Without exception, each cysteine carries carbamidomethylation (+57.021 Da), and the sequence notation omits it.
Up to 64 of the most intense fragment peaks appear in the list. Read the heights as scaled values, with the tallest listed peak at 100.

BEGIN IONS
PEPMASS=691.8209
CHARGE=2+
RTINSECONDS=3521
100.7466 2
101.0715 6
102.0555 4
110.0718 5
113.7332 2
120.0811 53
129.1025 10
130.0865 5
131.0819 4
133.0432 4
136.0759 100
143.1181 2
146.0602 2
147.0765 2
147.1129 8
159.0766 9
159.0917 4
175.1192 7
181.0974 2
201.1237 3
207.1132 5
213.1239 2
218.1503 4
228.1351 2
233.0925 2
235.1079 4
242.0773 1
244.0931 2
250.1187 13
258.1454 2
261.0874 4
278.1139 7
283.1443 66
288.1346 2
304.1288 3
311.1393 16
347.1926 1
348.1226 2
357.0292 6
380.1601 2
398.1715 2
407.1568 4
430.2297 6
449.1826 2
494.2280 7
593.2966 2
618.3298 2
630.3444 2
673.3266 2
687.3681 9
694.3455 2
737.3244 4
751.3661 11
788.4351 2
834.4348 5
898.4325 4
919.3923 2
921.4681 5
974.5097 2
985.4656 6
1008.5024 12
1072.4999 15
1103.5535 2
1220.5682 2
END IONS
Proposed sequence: YFSSFGTVM(+15.99)EAK
Reliability: confident
Alternatives: none
Modifications: oxidation on M9
Formula: C63H91N13O20S
Theoretical neutral mass: 1381.6224 Da
Share of listed intensity explained: 79%
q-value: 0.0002
Precursor neutral mass: 1381.627 Da
Stretches of unproven order: Y1-F2
Ion assignments:
Y immonium 136.0759
a2 283.1443
F immonium 120.0811
b2 311.1393
y10 1072.4999
y10-CH4SO 1008.5024
y7 751.3661
y1-H2O 129.1025
internal GT 159.0766
y7-CH4SO 687.3681
y1 147.1129
y4 494.2280
y9 985.4656
y4-CH4SO 430.2297
internal FS-CO 207.1132
y8-CH4SO 834.4348
y9-CH4SO 921.4681
y1-NH3 130.0865
E immonium 102.0555
internal FS 235.1079
internal GT-CO 131.0819
y8 898.4325
y2 218.1503
y2-NH3 201.1237
b3 398.1715
internal GTV 258.1454
y5 593.2966
y6-CH4SO 630.3444
internal M(+15.99)EA 348.1226
y6 694.3455
b3-H2O 380.1601
y3 347.1926

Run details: Digestion: trypsin. Analysis was carried out on Q Exactive.